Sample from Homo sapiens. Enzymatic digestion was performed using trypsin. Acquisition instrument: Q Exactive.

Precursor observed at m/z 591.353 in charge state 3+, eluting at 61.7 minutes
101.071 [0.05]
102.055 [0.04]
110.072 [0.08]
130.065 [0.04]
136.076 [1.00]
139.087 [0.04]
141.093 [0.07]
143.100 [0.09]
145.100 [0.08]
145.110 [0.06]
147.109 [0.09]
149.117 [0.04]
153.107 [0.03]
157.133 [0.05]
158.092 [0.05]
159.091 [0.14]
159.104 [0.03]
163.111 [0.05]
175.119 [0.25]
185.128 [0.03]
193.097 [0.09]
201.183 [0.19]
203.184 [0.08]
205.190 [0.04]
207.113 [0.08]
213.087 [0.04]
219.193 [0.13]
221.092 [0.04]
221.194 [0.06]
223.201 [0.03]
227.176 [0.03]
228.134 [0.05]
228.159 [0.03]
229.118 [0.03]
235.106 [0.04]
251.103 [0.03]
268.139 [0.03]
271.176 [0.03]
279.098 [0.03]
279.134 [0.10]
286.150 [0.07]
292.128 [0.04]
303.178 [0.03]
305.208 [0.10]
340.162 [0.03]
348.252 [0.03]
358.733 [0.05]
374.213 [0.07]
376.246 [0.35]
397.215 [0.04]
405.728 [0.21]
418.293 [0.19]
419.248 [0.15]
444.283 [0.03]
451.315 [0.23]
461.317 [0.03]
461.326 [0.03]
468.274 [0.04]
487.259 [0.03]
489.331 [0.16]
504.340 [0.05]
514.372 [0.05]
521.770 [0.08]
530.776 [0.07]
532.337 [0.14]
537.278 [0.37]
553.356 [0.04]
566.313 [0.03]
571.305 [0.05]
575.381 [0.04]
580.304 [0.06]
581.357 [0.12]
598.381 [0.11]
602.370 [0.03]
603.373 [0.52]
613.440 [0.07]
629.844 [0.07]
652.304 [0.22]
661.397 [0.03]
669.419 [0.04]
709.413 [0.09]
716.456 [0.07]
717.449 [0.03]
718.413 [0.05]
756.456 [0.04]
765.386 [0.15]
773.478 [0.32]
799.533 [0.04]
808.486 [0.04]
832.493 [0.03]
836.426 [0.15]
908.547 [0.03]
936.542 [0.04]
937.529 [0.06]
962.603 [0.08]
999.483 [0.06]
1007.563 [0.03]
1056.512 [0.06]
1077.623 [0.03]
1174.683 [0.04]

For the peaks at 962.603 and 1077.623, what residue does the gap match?
The interval measures 115.020 and matches aspartate (D), residue mass 115.027.

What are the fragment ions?
110.072 is imm H, 136.076 is imm Y, 158.092 is y1-17, 175.119 is y1, 271.176 is y2-17, 397.215 is b4-17(2+), 405.728 is b4(2+), 461.317 is b1, 487.259 is b5(2+), 514.372 is y4, 521.770 is b6-18(2+), 530.776 is b6(2+), 571.305 is b7-18(2+), 580.304 is b7(2+), 598.381 is b2, 613.440 is y5, 629.844 is b8(2+), 799.533 is y7, 962.603 is y8, 1077.623 is y9, 1174.683 is y10

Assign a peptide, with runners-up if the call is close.
(itraq8)-RHPDYSVVLLLR 99%
Likely co-fragmented peptide: (itraq8)-ALNLGYALDYAQR, 3+, precursor 591.33. Ions: 303.178 is y2, 374.213 is y3, 489.331 is b2, 537.278 is y4, 603.373 is b3, 652.304 is y5, 716.456 is b4, 765.386 is y6, 773.478 is b5, 836.426 is y7, 936.542 is b6, 999.483 is y8, 1056.512 is y9